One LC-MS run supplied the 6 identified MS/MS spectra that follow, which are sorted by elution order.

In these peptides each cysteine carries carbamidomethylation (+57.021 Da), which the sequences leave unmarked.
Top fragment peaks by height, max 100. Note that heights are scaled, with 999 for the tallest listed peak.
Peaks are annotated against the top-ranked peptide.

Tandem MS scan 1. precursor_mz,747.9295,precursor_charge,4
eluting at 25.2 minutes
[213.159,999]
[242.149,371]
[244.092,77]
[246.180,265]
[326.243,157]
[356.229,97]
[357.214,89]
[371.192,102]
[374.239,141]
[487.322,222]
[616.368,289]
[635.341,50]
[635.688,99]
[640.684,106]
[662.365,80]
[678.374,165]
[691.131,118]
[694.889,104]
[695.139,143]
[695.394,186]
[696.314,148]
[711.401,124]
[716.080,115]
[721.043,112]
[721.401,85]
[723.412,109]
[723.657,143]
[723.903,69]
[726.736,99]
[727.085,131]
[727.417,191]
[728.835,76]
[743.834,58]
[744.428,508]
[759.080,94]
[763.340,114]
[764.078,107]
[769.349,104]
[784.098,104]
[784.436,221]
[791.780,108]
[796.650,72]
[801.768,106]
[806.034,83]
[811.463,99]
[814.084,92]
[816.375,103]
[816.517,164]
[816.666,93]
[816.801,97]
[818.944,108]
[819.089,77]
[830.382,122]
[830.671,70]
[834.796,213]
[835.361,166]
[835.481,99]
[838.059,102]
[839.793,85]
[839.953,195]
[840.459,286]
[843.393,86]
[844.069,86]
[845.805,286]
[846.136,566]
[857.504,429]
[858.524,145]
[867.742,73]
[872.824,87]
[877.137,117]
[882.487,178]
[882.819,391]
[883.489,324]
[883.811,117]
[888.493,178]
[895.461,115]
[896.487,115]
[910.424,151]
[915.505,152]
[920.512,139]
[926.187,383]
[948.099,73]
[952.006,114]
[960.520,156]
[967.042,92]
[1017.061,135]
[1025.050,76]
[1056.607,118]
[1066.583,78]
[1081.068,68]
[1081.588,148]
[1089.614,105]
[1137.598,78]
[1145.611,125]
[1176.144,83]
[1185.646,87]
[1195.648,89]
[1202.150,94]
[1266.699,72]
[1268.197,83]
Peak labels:
y2 +VK	246.180
y3 +Q	374.239
y4 +L	487.322
y5 +E	616.368
y6 +Q	744.428
y7 +L	857.504
y9 +AQ	1056.607
y10 +E	1185.646
y18(2+)	1089.614
y18(3+)	726.736
y20(3+) +GD	784.098
y22(2+) +GK	1268.197
y22(3+)	845.805
y23(3+) +Q	888.493
y24(3+) +L	926.187
y24(4+)	694.889
b2 +VL	213.159
b3 +L	326.243
b8	811.463
b17(2+)	967.042
b19(2+) +AQ	1066.583
b19(3+)	711.401
b21(3+) +LQ	791.780
b22(3+) +E	834.796
y3-H2O	356.229
y3-NH3	357.214
y11-H2O	1266.699
LQE internal	371.192
y24(4+) iso1	695.139
y24(4+) iso2	695.394
y20(3+) iso1	784.436
y22(3+) iso1	846.136
Peptide call: VLLQGKGDSEHKRKKVEAQLQELQVK (high, 99%)
Modified residues: none; Matched intensity: 45%; From protein: Myosin-9 (MYH9, P35579); Neutral mass: 2987.689 Da

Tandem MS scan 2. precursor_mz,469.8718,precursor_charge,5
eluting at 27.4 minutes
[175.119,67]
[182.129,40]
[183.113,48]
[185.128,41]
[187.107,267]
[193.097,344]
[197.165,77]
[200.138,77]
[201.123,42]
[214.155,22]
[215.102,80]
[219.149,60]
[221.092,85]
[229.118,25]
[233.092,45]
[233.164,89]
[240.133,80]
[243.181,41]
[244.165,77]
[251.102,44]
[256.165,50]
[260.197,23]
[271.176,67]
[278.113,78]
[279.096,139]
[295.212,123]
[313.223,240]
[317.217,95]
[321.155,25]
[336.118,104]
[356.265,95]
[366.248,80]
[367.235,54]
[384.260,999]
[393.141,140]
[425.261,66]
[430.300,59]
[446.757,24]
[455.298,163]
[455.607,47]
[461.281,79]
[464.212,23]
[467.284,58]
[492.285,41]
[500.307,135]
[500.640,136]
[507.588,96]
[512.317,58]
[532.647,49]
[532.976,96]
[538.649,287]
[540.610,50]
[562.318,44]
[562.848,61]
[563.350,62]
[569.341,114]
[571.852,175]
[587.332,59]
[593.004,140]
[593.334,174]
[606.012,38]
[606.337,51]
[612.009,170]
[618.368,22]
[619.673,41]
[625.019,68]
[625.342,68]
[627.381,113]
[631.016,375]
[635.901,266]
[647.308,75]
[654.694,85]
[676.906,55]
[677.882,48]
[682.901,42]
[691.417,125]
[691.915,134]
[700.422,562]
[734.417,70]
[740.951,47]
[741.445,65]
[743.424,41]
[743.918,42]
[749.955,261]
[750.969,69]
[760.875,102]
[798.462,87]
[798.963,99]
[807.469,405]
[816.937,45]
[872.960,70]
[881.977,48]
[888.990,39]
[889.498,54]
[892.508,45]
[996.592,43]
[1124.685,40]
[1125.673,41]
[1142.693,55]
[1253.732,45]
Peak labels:
y2 +LK	260.197
y3 +G	317.217
y4 +L	430.300
y10	1142.693
y10(2+)	571.852
y11(2+) +K	635.901
y12(2+) +E	700.422
y12(3+)	467.284
y13(2+) +V	749.955
y13(3+)	500.307
y14(2+) +D	807.469
y14(3+)	538.649
y15(3+) +Y	593.004
y16(3+) +G	612.009
y17(3+) +G	631.016
y18(3+) +A	654.694
b2 +KA	200.138
b3 +L	313.223
b4 +A	384.260
b5 +A	455.298
b6 +G	512.317
b7 +G	569.341
y10-H2O	1124.685
y10-NH3	1125.673
y10-H2O(2+)	562.848
y11-NH3(2+)	627.381
y12-H2O(2+)	691.417
y12-NH3(2+)	691.915
y13-H2O(2+)	740.951
y13-NH3(2+)	741.445
y14-H2O(2+)	798.462
y14-NH3(2+)	798.963
b2-H2O	182.129
b2-NH3	183.113
b3-H2O	295.212
b4-H2O	366.248
b4-NH3	367.235
b5-H2O(2+)	219.149
a4	356.265
AL internal	185.128
DV-CO internal	187.107
GY-CO internal	193.097
VE-CO internal	201.123
DV internal	215.102
GY internal	221.092
VE internal	229.118
YD-CO internal	251.102
ALA internal	256.165
GGY internal	278.113
YD internal	279.096
GYD internal	336.118
GGYD internal	393.141
y13(3+) iso1	500.640
y10-H2O(2+) iso1	563.350
y15(3+) iso1	593.334
Peptide call: KALAAGGYDVEKNNSRIKLGLK (high, 99%)
Modified residues: none; Matched intensity: 76%; From protein: Histone H1.5 (H1-5, P16401); Neutral mass: 2344.323 Da

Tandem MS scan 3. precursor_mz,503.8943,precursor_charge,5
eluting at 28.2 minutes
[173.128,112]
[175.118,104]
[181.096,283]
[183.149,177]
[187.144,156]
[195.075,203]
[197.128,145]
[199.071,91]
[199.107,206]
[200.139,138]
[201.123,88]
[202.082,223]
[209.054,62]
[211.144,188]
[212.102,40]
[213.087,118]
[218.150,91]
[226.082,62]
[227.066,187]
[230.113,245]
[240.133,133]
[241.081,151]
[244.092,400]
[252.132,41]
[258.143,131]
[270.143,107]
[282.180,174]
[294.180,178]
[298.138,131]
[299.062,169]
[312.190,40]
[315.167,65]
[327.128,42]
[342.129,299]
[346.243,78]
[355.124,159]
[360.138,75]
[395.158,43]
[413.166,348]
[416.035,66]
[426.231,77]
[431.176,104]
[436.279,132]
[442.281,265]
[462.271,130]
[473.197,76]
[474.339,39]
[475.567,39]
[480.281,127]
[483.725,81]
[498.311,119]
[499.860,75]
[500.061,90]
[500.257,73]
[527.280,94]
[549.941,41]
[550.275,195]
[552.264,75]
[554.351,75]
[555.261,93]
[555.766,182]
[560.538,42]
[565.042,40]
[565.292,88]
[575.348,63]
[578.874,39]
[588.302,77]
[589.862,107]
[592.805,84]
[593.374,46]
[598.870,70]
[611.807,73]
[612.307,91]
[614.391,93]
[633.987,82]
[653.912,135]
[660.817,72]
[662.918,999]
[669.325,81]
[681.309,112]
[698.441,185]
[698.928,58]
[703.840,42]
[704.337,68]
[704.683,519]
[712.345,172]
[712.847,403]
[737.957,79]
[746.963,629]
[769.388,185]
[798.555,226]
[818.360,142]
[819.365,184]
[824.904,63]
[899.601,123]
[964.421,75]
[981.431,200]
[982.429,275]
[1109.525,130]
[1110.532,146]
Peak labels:
y2 +AK	218.150
y3 +K	346.243
y4 +K	474.339
y7 +PVK	798.555
y8 +T	899.601
y10(2+) +EK	578.874
y11(2+) +A	614.391
y12(2+) +P	662.918
y12(3+)	442.281
y13(2+) +A	698.441
y14(2+) +P	746.963
y14(3+)	498.311
b3 +(ac)-SET	360.138
b4 +A	431.176
b7 +PLA	712.345
y2-H2O	200.139
y2-NH3	201.123
y12-H2O(2+)	653.912
y14-H2O(2+)	737.957
b2-H2O	241.081
b3-H2O	342.129
b4-H2O	413.166
APA internal	240.133
TAP-H2O internal	252.132
TAP internal	270.143
APL internal	282.180
PTI-H2O internal	294.180
PAE internal	298.138
PTI internal	312.190
PAEK internal	426.231
PLAPT internal	480.281
PAEKT internal	527.280
Peptide call: (ac)-SETAPLAPTIPAPAEKTPVKKKAK (high, 99%)
Modified residues: acetylation on the N-terminus; Matched intensity: 39%; From protein: Histone H1.3 (H1-3, P16402); Neutral mass: 2514.435 Da
Probable second peptide in the scan: TQDQISNIKYHEEFEK [z=4] - b2 230.113, b4 473.197, y4 552.264, y5 681.309, y6 818.360, y7 981.431, y8 1109.525

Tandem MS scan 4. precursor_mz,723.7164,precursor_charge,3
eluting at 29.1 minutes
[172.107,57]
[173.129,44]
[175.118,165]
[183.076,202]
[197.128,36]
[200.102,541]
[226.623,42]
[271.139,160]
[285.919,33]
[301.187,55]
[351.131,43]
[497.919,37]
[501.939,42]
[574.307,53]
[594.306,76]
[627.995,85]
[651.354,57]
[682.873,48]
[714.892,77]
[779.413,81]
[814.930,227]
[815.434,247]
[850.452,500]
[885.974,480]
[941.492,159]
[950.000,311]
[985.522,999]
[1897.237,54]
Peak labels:
y1 +R	175.118
y10(2+)	594.306
y12(2+) +KL	714.892
y13(2+) +E	779.413
y14(2+) +A	814.930
y15(2+) +A	850.452
y16(2+) +A	885.974
y17(2+) +Q	950.000
y18(2+) +A	985.522
b2 +AQ	200.102
b3 +A	271.139
y17-NH3(2+)	941.492
b2-NH3	183.076
a2	172.107
y14(2+) iso1	815.434
Peptide call: AQAQAAAEKLRKEAEQEAAR (fairly high, 90%)
Modified residues: none; Matched intensity: 87%; From protein: Plectin (PLEC, Q15149); Neutral mass: 2168.127 Da

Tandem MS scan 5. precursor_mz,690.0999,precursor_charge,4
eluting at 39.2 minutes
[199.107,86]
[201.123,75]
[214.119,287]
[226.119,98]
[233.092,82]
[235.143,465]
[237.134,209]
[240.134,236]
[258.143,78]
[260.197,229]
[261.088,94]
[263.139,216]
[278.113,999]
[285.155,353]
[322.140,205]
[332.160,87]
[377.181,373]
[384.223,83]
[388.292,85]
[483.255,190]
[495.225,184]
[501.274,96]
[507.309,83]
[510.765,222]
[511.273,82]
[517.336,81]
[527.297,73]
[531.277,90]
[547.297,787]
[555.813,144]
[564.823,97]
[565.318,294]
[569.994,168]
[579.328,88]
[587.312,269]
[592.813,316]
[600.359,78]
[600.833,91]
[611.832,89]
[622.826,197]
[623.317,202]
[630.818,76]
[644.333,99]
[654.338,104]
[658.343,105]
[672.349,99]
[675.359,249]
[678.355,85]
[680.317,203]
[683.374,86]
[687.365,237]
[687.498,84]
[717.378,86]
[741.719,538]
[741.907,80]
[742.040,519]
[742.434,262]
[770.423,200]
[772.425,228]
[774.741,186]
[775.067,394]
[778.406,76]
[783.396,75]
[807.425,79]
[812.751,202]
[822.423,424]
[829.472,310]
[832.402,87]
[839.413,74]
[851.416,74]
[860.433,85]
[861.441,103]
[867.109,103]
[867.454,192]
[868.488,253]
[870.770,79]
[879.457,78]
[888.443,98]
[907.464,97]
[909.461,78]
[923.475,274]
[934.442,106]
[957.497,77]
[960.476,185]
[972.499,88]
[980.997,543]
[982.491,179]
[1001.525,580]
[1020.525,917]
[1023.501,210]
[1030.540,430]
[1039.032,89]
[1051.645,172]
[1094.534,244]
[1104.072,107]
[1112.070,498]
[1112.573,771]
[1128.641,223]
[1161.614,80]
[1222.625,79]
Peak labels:
y2 +LK	260.197
y3 +K	388.292
y4 +E	517.336
y6 +PQ	742.434
y7 +S	829.472
y9 +GD	1001.525
y9(2+)	501.274
y10(2+) +K	565.318
y11(2+) +A	600.833
y17(2+)	980.997
y17(3+)	654.338
y18(2+) +V	1030.540
y18(3+)	687.365
y19(2+) +Y	1112.070
y19(3+)	741.719
y20(2+) +V	1161.614
y20(3+)	774.741
y21(3+) +N	812.751
y22(3+) +Y	867.109
b3 +SAY	322.140
b16(2+)	907.464
y17-NH3(2+)	972.499
b6-H2O	680.317
YNV internal	377.181
PQEK internal	483.255
y19(2+) iso1	1112.573
Peptide call: SAYNVYVAERFQEAKGDSPQEKLK (high, 99%)
Modified residues: none; Matched intensity: 33%; From protein: Transcription factor A, mitochondrial (TFAM, Q00059); Neutral mass: 2756.370 Da

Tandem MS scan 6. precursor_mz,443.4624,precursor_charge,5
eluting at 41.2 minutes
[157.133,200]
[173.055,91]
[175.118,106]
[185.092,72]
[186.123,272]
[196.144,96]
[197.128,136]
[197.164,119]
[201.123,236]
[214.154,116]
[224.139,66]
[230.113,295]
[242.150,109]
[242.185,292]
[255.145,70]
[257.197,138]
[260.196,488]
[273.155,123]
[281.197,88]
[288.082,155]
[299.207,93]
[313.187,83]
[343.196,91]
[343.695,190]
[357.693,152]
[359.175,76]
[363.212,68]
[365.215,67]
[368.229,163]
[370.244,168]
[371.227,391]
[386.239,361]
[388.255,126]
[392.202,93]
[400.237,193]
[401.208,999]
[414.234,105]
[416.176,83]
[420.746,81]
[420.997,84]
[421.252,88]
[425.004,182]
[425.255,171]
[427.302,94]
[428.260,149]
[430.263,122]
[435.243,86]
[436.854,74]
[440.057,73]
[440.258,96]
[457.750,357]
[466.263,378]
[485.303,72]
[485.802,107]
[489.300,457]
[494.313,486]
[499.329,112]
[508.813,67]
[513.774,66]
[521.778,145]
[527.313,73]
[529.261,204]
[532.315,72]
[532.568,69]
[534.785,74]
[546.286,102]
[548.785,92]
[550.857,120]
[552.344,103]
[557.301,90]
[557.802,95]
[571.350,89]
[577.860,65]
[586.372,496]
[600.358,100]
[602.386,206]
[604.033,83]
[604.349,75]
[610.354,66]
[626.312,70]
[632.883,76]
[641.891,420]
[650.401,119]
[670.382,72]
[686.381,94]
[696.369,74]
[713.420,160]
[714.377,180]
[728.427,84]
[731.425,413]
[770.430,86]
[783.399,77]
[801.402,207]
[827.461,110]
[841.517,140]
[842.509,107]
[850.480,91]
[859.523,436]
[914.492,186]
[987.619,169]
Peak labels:
y2 +IK	260.196
y3 +Q	388.255
y4 +T	489.300
y5 +L	602.386
y6 +E	731.425
y7 +K	859.523
y7(2+)	430.263
y8 +K	987.619
y8(2+)	494.313
y9(2+) +I	550.857
y10(2+) +A	586.372
y11(2+) +Q	650.401
y15(2+)	850.480
b3 +SGK	273.155
b4 +L	386.239
b6 +KG	571.350
b7 +D	686.381
b7(2+)	343.695
b8 +D	801.402
b8(2+)	401.208
b9 +L	914.492
b9(2+)	457.750
b10(2+) +Q	521.778
b11(2+) +A	557.301
y2-H2O	242.185
y3-H2O	370.244
y3-NH3	371.227
y6-H2O	713.420
y7-H2O	841.517
y8-H2O(2+)	485.303
y8-NH3(2+)	485.802
y10-NH3(2+)	577.860
y11-NH3(2+)	641.891
b3-H2O	255.145
b4-H2O	368.229
b8-H2O	783.399
b8-H2O(2+)	392.202
b11-NH3(2+)	548.785
parent-NH3(5+)	440.057
GD internal	173.055
GK internal	186.123
LQ-CO internal	214.154
TQ internal	230.113
LQ internal	242.150
KK internal	257.197
GDD internal	288.082
GKL internal	299.207
LQA internal	313.187
LTQ internal	343.196
LKGD internal	414.234
KGDD internal	416.176
GKLK internal	427.302
parent-NH3(5+) iso1	440.258
b11(2+) iso1	557.802
Peptide call: SGKLKGDDLQAIKKELTQIK (high, 99%)
Modified residues: none; Matched intensity: 68%; From protein: Heterogeneous nuclear ribonucleoproteins C1/C2 (HNRNPC, P07910); Neutral mass: 2212.276 Da

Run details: Organism: Homo sapiens. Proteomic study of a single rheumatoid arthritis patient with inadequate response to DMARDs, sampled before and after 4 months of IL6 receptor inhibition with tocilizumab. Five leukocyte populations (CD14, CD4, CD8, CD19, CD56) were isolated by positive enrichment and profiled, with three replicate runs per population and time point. Sample conditions: clinical group: rheumatoid arthritis; material: CD14+ monocytes; method: LC-MS/MS Q Exactive. Proteolytic enzyme: trypsin. Precursors were fragmented using HCD.